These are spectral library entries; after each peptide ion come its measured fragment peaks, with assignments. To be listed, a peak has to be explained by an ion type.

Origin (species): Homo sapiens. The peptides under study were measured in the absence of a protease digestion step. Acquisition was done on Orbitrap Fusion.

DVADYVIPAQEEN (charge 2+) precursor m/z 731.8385
    687.293:1000 = y6
    564.230:336 = b5
    663.297:224 = b6
    555.240:212 = internal-PAQEE
    426.197:194 = internal-PAQE
    215.102:153 = b2
    401.166:137 = b4
    286.139:74 = b3
    133.060:67 = y1
    136.075:62 = Imm-Y
Est. probability: 99%

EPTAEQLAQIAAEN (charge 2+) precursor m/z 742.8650
    968.466:1000 = b9
    840.410:473 = b8
    1081.550:328 = b10
    751.362:303 = b7-H2O
    244.092:243 = y2-H2O
    769.372:243 = b7
    822.398:210 = b8-H2O
    133.061:164 = y1
    201.087:135 = internal-AE
    638.277:132 = b6-H2O
    510.218:129 = b5-H2O
    640.329:97 = internal-PTAEQL
    950.454:94 = b9-H2O
    381.176:85 = b4-H2O
    262.103:74 = y2
    527.245:73 = internal-PTAEQ
    313.187:70 = internal-QLA
    656.288:69 = b6
    951.446:66 = b9-NH3
    272.124:65 = internal-AAE
    143.081:64 = internal-AA
    1063.543:61 = b10-H2O
    1152.585:60 = b11
    399.186:51 = b4
    173.092:47 = internal-TA
    404.177:43 = y4
    333.140:40 = y3
    1064.532:39 = b10-NH3
    441.246:32 = internal-QLAQ
    442.229:31 = internal-AEQL
    200.102:31 = internal-AQ
    315.130:30 = y3-H2O
    185.128:30 = internal-LA
    101.069:29 = Imm-Q
    256.165:26 = internal-IAA
    115.086:24 = internal-AA-CO
Est. probability: 99%

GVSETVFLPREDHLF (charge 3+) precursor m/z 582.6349
    1173.596:1000 = y9
    129.102:958 = a2
    913.450:925 = y7
    1026.537:309 = y8
    1373.716:307 = y11
    895.435:242 = y7-H2O
    1589.787:238 = y13
    157.097:215 = b2
    318.129:214 = internal-SET
    217.081:178 = internal-SE
    300.118:155 = internal-SET-H2O
    189.087:127 = internal-SE-CO
    110.071:102 = Imm-H
    1272.667:92 = y10
    201.123:87 = internal-TV
    748.373:85 = internal-PREDHL
    120.080:79 = Imm-F
    279.169:76 = y2
    635.288:62 = internal-PREDH
    244.129:54 = b3
    226.119:49 = b3-H2O
    348.191:46 = internal-TVF
    417.198:41 = internal-VSET
    1156.579:39 = y9-NH3
    457.229:31 = y7++
    636.841:26 = y10++
    247.144:21 = internal-VF
    251.150:20 = internal-HL
    416.227:19 = y3
Est. probability: 99%

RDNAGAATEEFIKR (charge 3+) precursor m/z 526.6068
    1577.795:1000 = precursor
    656.309:757 = b7
    585.273:739 = b6
    692.408:641 = y5
    563.365:582 = y4
    821.451:492 = y6
    922.499:419 = y7
    514.236:366 = b5
    628.315:278 = a7
    520.600:250 = precursor-H2O+++
    739.344:191 = b8-H2O
    757.357:136 = b8
    416.296:118 = y3
    886.403:117 = b9
    175.119:111 = y1
    461.755:111 = y7++
    434.700:93 = b9-H2O++
    102.054:70 = Imm-E
    282.187:65 = y4++
    303.213:62 = y2
    379.182:55 = b8++
    120.080:55 = Imm-F
Est. probability: 99%